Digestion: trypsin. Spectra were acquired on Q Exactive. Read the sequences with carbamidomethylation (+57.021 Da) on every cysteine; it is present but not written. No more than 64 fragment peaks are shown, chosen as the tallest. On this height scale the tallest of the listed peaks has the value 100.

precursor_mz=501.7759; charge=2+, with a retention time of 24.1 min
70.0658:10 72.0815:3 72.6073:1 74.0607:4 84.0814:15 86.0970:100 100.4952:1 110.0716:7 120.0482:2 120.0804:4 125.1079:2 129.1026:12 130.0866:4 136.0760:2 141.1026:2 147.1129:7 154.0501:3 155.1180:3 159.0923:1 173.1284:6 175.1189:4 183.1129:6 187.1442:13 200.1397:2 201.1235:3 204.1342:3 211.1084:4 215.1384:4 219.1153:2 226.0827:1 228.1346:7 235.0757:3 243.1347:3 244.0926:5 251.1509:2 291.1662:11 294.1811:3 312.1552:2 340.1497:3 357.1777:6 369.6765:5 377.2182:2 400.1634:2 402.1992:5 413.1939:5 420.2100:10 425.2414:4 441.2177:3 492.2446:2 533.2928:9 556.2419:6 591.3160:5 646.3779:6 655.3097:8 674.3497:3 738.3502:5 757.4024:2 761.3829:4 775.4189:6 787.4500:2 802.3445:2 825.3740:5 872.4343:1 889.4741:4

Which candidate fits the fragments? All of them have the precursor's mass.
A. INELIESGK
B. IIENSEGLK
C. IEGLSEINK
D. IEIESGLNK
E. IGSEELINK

A: INELIESGK. b and y ions that find a matching peak: 9 for A, 3 for B, 3 for C, 3 for D and 2 for E.

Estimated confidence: 0.99
Peak identities: imm. K-NH3 84.0814 | imm. L/I 86.0970 | y1-H2O 129.1026 | y1-NH3 130.0866 | y1 147.1129 | a2 200.1397 | y2 204.1342 | b2-NH3 211.1084 | int. EL-CO 215.1384 | int. NE-H2O 226.0827 | b2 228.1346 | int. EL 243.1347 | int. NE 244.0926 | y3 291.1662 | b3-NH3 340.1497 | b3 357.1777 | y4-H2O 402.1992 | y4 420.2100 | y5 533.2928 | y6 646.3779 | y7-H2O 757.4024 | y7 775.4189 | y8-NH3 872.4343
Looks chimeric with: LSM(+15.99)VDM(+15.99)FK [z=2] - b2 201.1235 | y2 294.1811 | y3 441.2177 | y4 556.2419 | y5 655.3097 | y6 802.3445